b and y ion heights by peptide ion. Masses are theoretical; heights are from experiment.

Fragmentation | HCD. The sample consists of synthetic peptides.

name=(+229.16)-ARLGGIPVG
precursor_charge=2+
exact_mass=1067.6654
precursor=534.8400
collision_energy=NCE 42
mass/charge      INTENSITY [%]    annotation
==================================================
175.108          22               y2
272.160          90               y3
301.207          7                b1
314.211          7                b4^2
342.721          83               b5^2
399.263          33               b6^2
447.790          100              b7^2
457.308          11               b2
497.324          12               b8^2
570.393          2                b3
627.414          5                b4
684.435          63               b5
797.519          51               b6

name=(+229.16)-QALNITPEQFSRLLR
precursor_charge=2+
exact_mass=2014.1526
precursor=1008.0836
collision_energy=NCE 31
mass/charge      INTENSITY [%]    annotation
==================================================
175.119          100              y1
542.350          50               b3
656.393          50               b4
769.477          50               b5
870.525          50               b6

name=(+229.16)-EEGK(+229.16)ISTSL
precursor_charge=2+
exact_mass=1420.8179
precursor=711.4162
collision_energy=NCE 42
mass/charge      INTENSITY [%]    annotation
==================================================
132.102          5                y1
219.134          15               y2
359.213          100              b1
451.771          76               b4^2
488.255          76               b2
508.313          40               b5^2
545.277          29               b3
551.829          51               b6^2
602.353          18               b7^2
645.869          21               b8^2
877.556          7                y6
902.535          15               b4
934.577          19               y7
1063.620         18               y8

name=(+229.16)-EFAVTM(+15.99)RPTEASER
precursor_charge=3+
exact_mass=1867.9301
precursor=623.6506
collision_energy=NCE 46
mass/charge      INTENSITY [%]    annotation
==================================================
175.119          85               y1
304.162          6                y2
359.213          55               b1
391.194          8                y3
395.190          6                y7^2
462.231          35               y4
473.241          5                y8^2
506.281          65               b2
577.318          100              b3
591.273          22               y5
676.387          39               b4
692.321          17               y6
704.361          2                b10^2
777.434          14               b5
789.374          63               y7

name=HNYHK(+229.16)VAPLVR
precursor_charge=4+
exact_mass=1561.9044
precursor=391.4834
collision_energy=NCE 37
mass/charge      INTENSITY [%]    annotation
==================================================
175.119          88               y1
242.666          16               y4^2
252.109          55               b2
274.187          20               y2
276.619          82               b4^2
303.835          27               b5^3
336.857          6                b6^3
387.271          37               y3
415.172          57               b3
455.248          41               b5^2
484.324          100              y4
504.782          2                b6^2
506.347          12               y7^2
540.301          4                b7^2
552.231          6                b4
555.361          29               y5
574.877          2                y8^2
654.430          12               y6

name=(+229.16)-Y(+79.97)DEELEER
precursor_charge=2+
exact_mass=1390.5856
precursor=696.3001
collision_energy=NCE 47
mass/charge      INTENSITY [%]    annotation
==================================================
175.119          100              y1
304.162          56               y2
433.204          7                y3
473.200          12               b1
546.288          13               y4
588.227          45               b2
675.331          7                y5
717.269          30               b3
804.373          11               y6
846.312          28               b4
919.400          2                y7
959.396          5                b5

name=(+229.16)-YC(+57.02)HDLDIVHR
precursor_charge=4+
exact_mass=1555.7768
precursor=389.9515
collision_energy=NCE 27
mass/charge      INTENSITY [%]    annotation
==================================================
156.593          5                y2^2
175.119          11               y1
206.127          4                y3^2
262.669          3                y4^2
312.178          41               y2
320.182          1                y5^2
335.514          1                y8^3
345.665          4                b3^2
376.724          1                y6^2
393.234          4                b1
403.179          30               b4^2
411.246          17               y3
434.238          2                y7^2
459.721          9                b5^2
502.767          2                y8^2
517.234          100              b6^2
524.330          3                y4
553.264          7                b2
573.776          3                b7^2
639.357          4                y5
690.323          1                b3
1033.461         1                b6

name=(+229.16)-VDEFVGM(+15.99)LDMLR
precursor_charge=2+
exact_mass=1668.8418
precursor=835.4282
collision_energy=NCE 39
mass/charge      INTENSITY [%]    annotation
==================================================
175.119          64               y1
288.203          8                y2
329.239          31               b1
419.243          100              y3
444.266          64               b2
534.270          8                y4
573.308          37               b3
647.354          7                y5
720.377          43               b4
819.445          38               b5
851.411          2                y7
876.466          31               b6
1023.502         4                b7
1226.591         2                y10
1251.613         5                b9
1341.618         2                y11

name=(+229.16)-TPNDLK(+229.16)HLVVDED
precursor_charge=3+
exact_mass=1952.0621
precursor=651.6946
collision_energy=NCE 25
mass/charge      INTENSITY [%]    annotation
==================================================
263.087          4                y2
331.218          3                b1
378.114          5                y3
477.183          9                y4
564.345          100              b6^2
576.251          10               y5
592.330          2                y8^2
632.874          25               b7^2
648.872          12               y9^2
657.341          11               b4
689.416          36               b8^2
738.951          25               b9^2
788.485          5                b10^2
826.394          5                y7
845.998          5                b11^2